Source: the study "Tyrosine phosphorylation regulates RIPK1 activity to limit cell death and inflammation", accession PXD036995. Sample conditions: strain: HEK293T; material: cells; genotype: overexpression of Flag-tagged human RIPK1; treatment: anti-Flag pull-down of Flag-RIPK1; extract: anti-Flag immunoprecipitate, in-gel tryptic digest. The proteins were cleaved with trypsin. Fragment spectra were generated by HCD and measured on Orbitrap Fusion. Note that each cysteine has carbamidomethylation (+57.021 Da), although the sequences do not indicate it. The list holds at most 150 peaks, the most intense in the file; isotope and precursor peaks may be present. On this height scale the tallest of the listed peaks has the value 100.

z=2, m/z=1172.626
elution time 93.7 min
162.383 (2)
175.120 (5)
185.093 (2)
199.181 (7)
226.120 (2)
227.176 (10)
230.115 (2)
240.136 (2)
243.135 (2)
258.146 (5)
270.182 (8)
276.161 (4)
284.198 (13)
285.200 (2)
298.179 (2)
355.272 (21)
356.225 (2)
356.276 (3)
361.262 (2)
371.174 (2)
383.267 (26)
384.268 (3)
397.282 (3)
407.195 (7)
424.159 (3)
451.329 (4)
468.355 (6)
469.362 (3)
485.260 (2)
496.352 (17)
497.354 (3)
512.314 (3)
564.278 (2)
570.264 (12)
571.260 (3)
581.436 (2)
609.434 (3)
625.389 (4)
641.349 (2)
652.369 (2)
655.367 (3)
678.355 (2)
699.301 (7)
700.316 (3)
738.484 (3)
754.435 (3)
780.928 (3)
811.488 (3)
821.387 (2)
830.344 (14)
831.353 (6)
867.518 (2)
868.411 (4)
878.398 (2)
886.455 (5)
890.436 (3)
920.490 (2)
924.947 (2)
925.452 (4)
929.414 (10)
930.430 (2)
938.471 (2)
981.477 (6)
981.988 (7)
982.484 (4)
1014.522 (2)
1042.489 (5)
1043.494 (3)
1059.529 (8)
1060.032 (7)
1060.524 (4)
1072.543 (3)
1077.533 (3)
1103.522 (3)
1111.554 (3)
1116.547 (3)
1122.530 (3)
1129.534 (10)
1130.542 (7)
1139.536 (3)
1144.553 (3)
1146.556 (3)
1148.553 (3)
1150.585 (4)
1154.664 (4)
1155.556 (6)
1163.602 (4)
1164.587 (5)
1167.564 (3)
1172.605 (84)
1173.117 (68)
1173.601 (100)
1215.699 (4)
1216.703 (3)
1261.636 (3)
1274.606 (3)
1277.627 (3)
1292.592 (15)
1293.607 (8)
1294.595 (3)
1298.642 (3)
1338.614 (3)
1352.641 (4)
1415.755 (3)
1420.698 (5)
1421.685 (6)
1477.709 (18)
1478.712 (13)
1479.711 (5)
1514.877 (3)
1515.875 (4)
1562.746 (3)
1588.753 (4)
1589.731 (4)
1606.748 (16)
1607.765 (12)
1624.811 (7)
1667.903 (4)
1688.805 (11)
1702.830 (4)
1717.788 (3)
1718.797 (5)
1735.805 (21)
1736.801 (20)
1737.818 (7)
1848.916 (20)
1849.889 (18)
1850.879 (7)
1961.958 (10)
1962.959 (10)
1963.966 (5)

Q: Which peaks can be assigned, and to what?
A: 199.181 a(2), 227.176 b(2), 243.135 internal IE, 258.146 y(2)-H2O, 270.182 internal LGV, 276.161 y(2), 284.198 b(3), 285.200 b(3) isotope, 355.272 a(4), 356.276 a(4) isotope, 383.267 b(4), 384.268 b(4) isotope, 407.195 y(3), 468.355 a(5), 469.362 a(5) isotope, 485.260 internal IIEE, 496.352 b(5), 497.354 b(5) isotope, 570.264 y(4), 581.436 a(6), 609.434 b(6), 699.301 y(5), 738.484 b(7), 830.344 y(6), 831.353 y(6) isotope, 867.518 b(8), 868.411 y(14) 2+, 924.947 y(15) 2+, 925.452 y(15) 2+ isotope, 929.414 y(7), 981.477 y(16) 2+, 981.988 y(16) 2+ isotope, 982.484 y(16) 2+ 2nd isotope, 1042.489 y(8), 1043.494 y(8) isotope, 1059.529 y(18) 2+, 1060.032 y(18) 2+ isotope, 1129.534 y(9), 1130.542 y(9) isotope, 1163.602 prec-H2O 2+, 1215.699 b(11), 1216.703 b(11) isotope, 1292.592 y(10), 1293.607 y(10) isotope, 1420.698 y(11), 1477.709 y(12), 1478.712 y(12) isotope, 1479.711 y(12) 2nd isotope, 1514.877 b(14), 1515.875 b(14) isotope, 1588.753 y(13)-H2O, 1589.731 y(13)-NH3, 1606.748 y(13), 1607.765 y(13) isotope, 1717.788 y(14)-H2O, 1718.797 y(14)-NH3, 1735.805 y(14), 1736.801 y(14) isotope, 1737.818 y(14) 2nd isotope, 1961.958 y(16), 1962.959 y(16) isotope, 1963.966 y(16) 2nd isotope

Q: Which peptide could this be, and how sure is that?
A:
  LLGVIIEEGKYSLVMEYMEK - 99%

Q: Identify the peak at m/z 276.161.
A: The ion at m/z 276.161 is y(2), corresponding to the last 2 residues (EK), charge 1+.

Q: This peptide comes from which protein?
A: Receptor-interacting serine/threonine-protein kinase 1 (RIPK1, Q13546), residues 78 to 97.

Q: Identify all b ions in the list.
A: b2, b3, b4, b5, b6, b7, b8, b11 and b14.

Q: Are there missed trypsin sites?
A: Yes, 1; the enzyme did not cut after K10.